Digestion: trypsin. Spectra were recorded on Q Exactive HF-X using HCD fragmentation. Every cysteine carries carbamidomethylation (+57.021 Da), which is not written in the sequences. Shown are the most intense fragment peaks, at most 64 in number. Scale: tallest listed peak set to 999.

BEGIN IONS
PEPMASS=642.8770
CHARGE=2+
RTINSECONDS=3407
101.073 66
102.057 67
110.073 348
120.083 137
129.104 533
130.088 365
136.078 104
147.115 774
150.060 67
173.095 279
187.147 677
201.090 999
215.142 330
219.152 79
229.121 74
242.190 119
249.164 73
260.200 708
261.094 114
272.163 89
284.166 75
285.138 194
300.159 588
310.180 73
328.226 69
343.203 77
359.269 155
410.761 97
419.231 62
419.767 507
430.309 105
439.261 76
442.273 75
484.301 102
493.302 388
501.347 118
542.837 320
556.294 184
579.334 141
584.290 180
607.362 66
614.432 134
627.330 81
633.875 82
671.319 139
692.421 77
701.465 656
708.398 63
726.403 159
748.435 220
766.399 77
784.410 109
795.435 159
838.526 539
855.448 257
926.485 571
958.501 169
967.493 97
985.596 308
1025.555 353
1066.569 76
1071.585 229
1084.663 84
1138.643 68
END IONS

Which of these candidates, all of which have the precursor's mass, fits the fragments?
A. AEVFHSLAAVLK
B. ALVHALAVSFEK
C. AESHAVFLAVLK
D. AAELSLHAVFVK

A, AEVFHSLAAVLK. The number of matched b and y ions is 23 for A, 3 for B, 12 for C and 3 for D.

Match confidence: almost certain, 99%
Peak labels: b2 at 201.090; y1 at 147.115; y2 at 260.200; y7 at 701.465; b3 at 300.159; b9 at 926.485; y8 at 838.526; y1-H2O at 129.104; y8 2+ at 419.767; y9 2+ at 493.302; y1-NH3 at 130.088; b10 at 1025.555; H immonium at 110.073; y10 2+ at 542.837; y9 at 985.596; a2 at 173.095; b8 at 855.448; int(FH) at 285.138; a5 at 556.294; b5 at 584.290; y3 at 359.269; b6 at 671.319; F immonium at 120.083; y6 at 614.432; y2-H2O at 242.190; y5 at 501.347; b7 at 784.410; y4 at 430.309; y9-H2O 2+ at 484.301; y8-H2O 2+ at 410.761; a3 at 272.163; y10 at 1084.663; precursor-H2O 2+ at 633.875; int(SLAA) at 343.203; b7-H2O at 766.399; int(EV) at 229.121; b11 at 1138.643; E immonium at 102.057; y11 2+ at 607.362